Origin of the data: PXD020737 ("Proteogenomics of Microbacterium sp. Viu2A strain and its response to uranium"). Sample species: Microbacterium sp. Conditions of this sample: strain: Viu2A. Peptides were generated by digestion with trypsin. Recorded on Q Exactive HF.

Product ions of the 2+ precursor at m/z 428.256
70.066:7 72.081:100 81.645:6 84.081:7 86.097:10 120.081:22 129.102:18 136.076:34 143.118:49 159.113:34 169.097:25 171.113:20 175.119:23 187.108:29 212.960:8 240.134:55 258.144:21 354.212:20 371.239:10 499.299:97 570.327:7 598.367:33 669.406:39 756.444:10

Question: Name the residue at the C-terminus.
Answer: The residue is arginine (R).

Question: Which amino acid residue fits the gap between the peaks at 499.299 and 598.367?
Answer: The peaks are 99.068 apart, matching valine (V) with residue mass 99.068.

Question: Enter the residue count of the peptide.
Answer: Its length is 9 residues.

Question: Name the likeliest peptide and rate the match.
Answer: VSAVGAPVR
Confidence: high
Close rivals: -

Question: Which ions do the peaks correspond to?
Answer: {"70.066": "imm. P", "72.081": "imm. V", "143.118": "internal AV-CO", "159.113": "a2", "169.097": "b2-H2O", "171.113": "internal AV", "175.119": "y1", "187.108": "b2", "240.134": "b3-H2O", "258.144": "b3", "354.212": "y3-NH3", "371.239": "y3", "499.299": "y5", "598.367": "y6", "669.406": "y7", "756.444": "y8"}

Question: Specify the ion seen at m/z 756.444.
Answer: The annotation at m/z 756.444 is y8, which stands for the last 8 residues (SAVGAPVR), charge 1+.